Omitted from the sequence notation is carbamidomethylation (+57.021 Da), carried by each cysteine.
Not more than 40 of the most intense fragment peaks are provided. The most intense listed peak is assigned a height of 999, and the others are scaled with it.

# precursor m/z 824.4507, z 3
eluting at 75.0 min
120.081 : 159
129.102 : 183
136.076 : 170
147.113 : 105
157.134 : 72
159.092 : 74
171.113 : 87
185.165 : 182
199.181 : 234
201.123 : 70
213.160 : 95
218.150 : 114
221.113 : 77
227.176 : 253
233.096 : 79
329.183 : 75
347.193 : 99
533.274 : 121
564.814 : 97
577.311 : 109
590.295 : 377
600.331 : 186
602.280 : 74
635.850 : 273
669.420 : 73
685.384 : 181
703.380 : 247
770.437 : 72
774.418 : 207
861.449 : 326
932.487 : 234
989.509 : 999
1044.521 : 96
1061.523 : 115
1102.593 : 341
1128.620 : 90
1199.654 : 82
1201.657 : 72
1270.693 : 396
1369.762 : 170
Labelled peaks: 147.113 (y1+); 218.150 (y2+); 347.193 (y3+); 533.274 (y4+); 590.295 (y5+); 703.380 (y6+); 774.418 (y7+); 861.449 (y8+); 932.487 (y9+); 989.509 (y10+); 1102.593 (y11+); 1201.657 (y12+); 227.176 (b2+); 669.420 (b6+); 1128.620 (b10+); 564.814 (b10++); 1199.654 (b11+); 600.331 (b11++); 1270.693 (b12+); 635.850 (b12++); 1369.762 (b13+); 685.384 (b13++); 770.437 (b15++); 129.102 (y1-H2O+); 201.123 (y2-NH3+); 329.183 (y3-H2O+); 199.181 (a2+); 171.113 (internal AV); 185.165 (internal VL-CO); 213.160 (internal VL); 159.092 (imm. W)
Possible sequences: {"ILLSELKESDAAVLGASALGWEAK": 0.99}
Modifications: none
Molecular formula: C111H183N27O36
Precursor error: -0.7 ppm
Intensity explained: 87%
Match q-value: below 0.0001
Observed mass: 2470.330 Da
Stretches of unproven order: L3-L6, K7-D10

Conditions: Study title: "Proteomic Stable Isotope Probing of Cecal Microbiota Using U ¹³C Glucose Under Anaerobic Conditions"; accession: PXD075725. Sample conditions: organism: mouse cecal microbiota; treatment: 100% U-13C glucose labelling; medium: deoxygenated M9 medium with 0.3 g/L sodium thioglycolate; setting: anaerobic incubation. Proteins were digested with trypsin. The instrument was Orbitrap Fusion Lumos, and the fragmentation method was HCD.